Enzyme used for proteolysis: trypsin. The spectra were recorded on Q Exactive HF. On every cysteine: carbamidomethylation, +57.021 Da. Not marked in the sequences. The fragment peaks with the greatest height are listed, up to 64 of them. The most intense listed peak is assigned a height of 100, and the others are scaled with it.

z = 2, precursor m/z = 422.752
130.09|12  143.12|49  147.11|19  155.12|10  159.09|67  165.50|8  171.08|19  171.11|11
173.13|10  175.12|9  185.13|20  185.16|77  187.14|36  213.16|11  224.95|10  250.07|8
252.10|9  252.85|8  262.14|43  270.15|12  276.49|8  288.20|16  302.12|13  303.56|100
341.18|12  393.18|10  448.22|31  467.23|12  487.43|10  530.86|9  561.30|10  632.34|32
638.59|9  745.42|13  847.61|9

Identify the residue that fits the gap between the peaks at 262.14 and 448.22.
Gap of 186.08 observed, consistent with residue mass 186.08 for tryptophan (W).

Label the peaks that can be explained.
ion	m/z
y1 +K	147.11
y2 +D	262.14
y3 +W	448.22
y4 +L	561.30
y5 +A	632.34
y6 +L	745.42
b2 +VL	213.16
y1-NH3	130.09
a2	185.16
int LA	185.13
int WD	302.12
imm W	159.09

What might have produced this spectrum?
VLALWDK
Est. probability: 0.99

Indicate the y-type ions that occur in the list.
y1, y2, y3, y4, y5 and y6.

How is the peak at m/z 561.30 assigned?
Identity of m/z 561.30: y4 - the last 4 residues (LWDK), charge 1+.